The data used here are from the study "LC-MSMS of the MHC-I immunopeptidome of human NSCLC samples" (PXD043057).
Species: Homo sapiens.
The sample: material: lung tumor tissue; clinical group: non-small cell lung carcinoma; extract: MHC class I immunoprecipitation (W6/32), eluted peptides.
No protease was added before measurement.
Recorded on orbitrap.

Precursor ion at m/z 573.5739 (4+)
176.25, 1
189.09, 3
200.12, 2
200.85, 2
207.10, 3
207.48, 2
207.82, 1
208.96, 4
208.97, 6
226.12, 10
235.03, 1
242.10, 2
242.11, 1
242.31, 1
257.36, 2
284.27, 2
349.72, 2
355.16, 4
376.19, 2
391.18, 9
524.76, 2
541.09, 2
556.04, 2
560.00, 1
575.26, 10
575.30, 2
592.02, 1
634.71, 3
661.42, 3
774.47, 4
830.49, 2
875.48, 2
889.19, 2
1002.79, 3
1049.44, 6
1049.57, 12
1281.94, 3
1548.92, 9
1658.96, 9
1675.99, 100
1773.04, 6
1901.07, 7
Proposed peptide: KKKTKKPKEPQPEQPQPSTS (0.90)
Modified residues: none
Elemental formula: C100H171N29O32
Theoretical neutral mass: 2290.2645 Da
Error: +0.9 ppm
Share of listed intensity explained: 60%
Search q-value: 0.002
Protein's organism: Homo sapiens
Precursor neutral mass: 2290.266 Da
Residues the ladder does not order: K1-Q11, P12-E13, P17-S18, T19-S20
Annotated peaks:
m/z 207.10: y2 +TS
m/z 391.18: y4 +PS
m/z 661.42: b11^2+
m/z 774.47: b13^2+ +PE
m/z 1675.99: b14 +Q
m/z 1773.04: b15 +P
m/z 189.09: y2-H2O
m/z 1658.96: b14-NH3
m/z 226.12: PQ internal
m/z 355.16: EPQ internal